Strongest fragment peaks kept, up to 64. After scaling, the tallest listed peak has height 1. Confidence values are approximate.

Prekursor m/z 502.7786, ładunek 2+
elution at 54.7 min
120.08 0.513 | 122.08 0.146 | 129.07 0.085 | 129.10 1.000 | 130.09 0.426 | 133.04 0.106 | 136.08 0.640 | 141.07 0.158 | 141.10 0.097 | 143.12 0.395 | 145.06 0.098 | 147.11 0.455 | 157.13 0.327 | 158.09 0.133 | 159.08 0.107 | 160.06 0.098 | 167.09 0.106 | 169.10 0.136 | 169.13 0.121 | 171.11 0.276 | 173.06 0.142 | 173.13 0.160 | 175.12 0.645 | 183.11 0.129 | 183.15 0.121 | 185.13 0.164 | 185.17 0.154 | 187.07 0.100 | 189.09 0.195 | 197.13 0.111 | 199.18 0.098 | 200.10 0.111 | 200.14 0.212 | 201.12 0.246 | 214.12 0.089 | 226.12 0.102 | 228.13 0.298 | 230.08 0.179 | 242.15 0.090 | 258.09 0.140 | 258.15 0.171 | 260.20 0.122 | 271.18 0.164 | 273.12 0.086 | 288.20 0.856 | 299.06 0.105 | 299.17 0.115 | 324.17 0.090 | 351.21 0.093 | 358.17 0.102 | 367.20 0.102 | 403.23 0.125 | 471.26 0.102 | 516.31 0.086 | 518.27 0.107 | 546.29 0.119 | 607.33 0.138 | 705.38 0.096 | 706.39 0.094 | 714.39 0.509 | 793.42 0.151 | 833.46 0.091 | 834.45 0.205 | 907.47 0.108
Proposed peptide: VAGAVGFN[Deamidated]LR [99%]
Modifications: deamidation on N8
Calculated mass: 1003.5451 Da
Precursor mass error: -2.4 ppm
Backbone bonds with an ion: 7 of 9
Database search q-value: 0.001
Measured neutral mass: 1003.543 Da
Fragment ions: y1 +R (175.12), y2 +L (288.20), y3 +N[Deamidated] (403.23), y5 +GF (607.33), y6 +V (706.39), y8 +GA (834.45), b2 +VA (171.11), b3 +G (228.13), b4 +A (299.17), y1-NH3 (158.09), y2-NH3 (271.18), a2 (143.12), a3 (200.14), internal-AGA (200.10), imm(F) (120.08)

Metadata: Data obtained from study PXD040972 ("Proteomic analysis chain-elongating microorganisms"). Recorded for this sample: organism: Clostridium kluyveri-dominated enrichment culture; material: cell pellet; medium: mineral medium. Cleavage enzyme: trypsin. Mass spectrometer: Q Exactive. Fragmentation method: HCD.